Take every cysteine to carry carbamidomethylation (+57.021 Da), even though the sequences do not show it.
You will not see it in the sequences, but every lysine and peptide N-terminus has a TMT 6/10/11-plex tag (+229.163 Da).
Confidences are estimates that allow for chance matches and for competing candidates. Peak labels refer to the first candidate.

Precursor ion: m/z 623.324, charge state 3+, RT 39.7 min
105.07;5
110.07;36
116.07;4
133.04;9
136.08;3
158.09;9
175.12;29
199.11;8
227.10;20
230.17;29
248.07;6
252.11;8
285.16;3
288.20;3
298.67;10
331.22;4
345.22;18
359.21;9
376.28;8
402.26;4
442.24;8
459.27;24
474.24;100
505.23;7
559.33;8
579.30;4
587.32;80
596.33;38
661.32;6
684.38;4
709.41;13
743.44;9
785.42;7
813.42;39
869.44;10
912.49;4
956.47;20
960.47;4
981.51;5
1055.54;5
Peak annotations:
175.12 → y1
288.20 → y2
345.22 → y3
459.27 → y4
596.33 → y5
298.67 → y5^2+
709.41 → y6
869.44 → y7
956.47 → y8
1055.54 → y9
359.21 → b1
474.24 → b2
587.32 → b3
684.38 → b4
813.42 → b5
912.49 → b6
158.09 → y1-NH3
442.24 → y4-NH3
579.30 → y5-NH3
981.51 → b7-H2O
331.22 → a1
559.33 → a3
785.42 → a5
199.11 → int(PE-CO)
227.10 → int(PE)
248.07 → int(SC)
252.11 → int(HN)
285.16 → int(NGL)
110.07 → imm. H
133.04 → imm. C(cam)
230.17 → intact tag
Top hit: EDIPEVSCIHNGLR
Estimated probability: 99%
Modifications: only the fixed ones | Chemical formula: C76[13C]4H131N22[15N]O26S | Monoisotopic mass: 1866.9461 Da | Intensity explained: 92% | Bond coverage: 13 of 13 | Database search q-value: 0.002 | Protein: Collagen alpha-1(I) chain (Col1a1, P11087) | Taxon: Mus musculus | Observed mass: 1866.950 Da | Order not shown by the fragments: none

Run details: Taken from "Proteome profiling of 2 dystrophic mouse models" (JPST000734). The sample was sourced from Mus musculus. Experimental condition: strain: C57BL/6 background; material: tibialis anterior muscle; health: mixed: healthy and Duchenne muscular dystrophy models; time: 16 weeks of age; multiplexed genotypes: wild type, mdx, mdx52 (3 mice each); fraction: IEF fraction 57. The proteins had been digested by trypsin. Spectra from Q Exactive, fragmentation method HCD.